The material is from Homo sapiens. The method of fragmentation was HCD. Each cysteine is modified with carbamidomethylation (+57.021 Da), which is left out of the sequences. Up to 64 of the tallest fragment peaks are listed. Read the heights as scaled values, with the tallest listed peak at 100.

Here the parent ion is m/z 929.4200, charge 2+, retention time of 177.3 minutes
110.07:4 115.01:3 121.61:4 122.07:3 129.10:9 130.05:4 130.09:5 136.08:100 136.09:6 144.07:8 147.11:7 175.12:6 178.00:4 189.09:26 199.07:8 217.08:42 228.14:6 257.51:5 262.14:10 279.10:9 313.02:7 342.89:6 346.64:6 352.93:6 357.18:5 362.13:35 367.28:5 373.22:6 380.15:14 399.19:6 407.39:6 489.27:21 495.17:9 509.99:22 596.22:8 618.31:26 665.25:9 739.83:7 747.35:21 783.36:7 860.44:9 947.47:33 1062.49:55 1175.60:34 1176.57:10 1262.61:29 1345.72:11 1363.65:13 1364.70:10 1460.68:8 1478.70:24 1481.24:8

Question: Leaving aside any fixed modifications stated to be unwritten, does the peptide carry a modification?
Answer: No, there is none to report.

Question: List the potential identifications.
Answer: DTYDTSIDSLEENLDK
Estimated probability: 99%

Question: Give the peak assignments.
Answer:
129.10 → y1-H2O+
130.09 → y1-NH3+
136.08 → Imm-Y
147.11 → y1+
189.09 → a2+
199.07 → b2-H2O+
217.08 → b2+
228.14 → internal NL
262.14 → y2+
279.10 → internal YD
357.18 → internal ENL
362.13 → b3-H2O+
380.15 → b3+
489.27 → y4+
495.17 → b4+
596.22 → b5+
618.31 → y5+
665.25 → b6-H2O+
747.35 → y6+
860.44 → y7+
947.47 → y8+
1062.49 → y9+
1175.60 → y10+
1262.61 → y11+
1363.65 → y12+
1460.68 → y13-H2O+
1478.70 → y13+

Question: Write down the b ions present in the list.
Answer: b2, b3, b4 and b5.

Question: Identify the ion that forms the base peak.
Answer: What appears at m/z 136.08 is Imm-Y, namely the immonium ion of tyrosine.

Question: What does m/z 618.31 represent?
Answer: m/z 618.31 represents y5+, namely the last 5 residues (ENLDK), charge 1+.